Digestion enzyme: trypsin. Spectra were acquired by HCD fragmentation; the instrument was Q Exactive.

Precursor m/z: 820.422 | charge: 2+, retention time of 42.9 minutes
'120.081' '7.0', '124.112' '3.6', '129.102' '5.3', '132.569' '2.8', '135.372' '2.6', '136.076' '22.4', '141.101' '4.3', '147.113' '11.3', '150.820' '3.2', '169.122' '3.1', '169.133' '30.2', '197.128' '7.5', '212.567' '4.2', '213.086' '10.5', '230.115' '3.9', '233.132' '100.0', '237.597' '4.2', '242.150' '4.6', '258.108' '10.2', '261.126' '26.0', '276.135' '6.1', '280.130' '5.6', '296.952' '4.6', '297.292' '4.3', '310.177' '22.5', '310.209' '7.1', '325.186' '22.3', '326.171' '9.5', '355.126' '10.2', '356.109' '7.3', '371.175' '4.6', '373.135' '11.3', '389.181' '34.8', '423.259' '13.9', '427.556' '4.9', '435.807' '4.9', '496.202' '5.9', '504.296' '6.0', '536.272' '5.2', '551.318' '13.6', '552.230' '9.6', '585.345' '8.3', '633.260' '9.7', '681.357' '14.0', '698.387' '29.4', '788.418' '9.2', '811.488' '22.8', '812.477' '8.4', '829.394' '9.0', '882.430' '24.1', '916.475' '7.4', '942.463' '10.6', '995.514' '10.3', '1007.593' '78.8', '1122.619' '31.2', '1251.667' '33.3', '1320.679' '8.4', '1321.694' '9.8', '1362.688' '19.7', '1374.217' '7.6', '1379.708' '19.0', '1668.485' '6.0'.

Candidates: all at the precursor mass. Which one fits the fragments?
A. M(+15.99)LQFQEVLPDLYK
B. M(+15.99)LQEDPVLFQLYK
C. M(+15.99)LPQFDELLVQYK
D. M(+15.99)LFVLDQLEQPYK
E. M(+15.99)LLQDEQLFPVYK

B, i.e. M(+15.99)LQEDPVLFQLYK. Matched b and y fragment ions: 7 for A, 14 for B, 4 for C, 4 for D and 4 for E.

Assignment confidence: 99%
Fragment ions:
m/z 120.081: imm(F)
m/z 129.102: y1-H2O
m/z 136.076: imm(Y)
m/z 147.113: y1
m/z 197.128: b2-CH4SO
m/z 213.086: int. DP
m/z 230.115: int. QE-CO
m/z 233.132: a2
m/z 242.150: int. LQ
m/z 258.108: int. QE
m/z 261.126: b2
m/z 276.135: int. FQ
m/z 310.177: y2
m/z 325.186: b3-CH4SO
m/z 355.126: int. QED-H2O
m/z 371.175: b3-H2O
m/z 373.135: int. QED
m/z 389.181: b3
m/z 423.259: y3
m/z 504.296: y8++
m/z 551.318: y4
m/z 633.260: b5
m/z 681.357: y5-NH3
m/z 698.387: y5
m/z 942.463: b8
m/z 1007.593: y8
m/z 1122.619: y9
m/z 1251.667: y10
m/z 1362.688: y11-NH3
m/z 1379.708: y11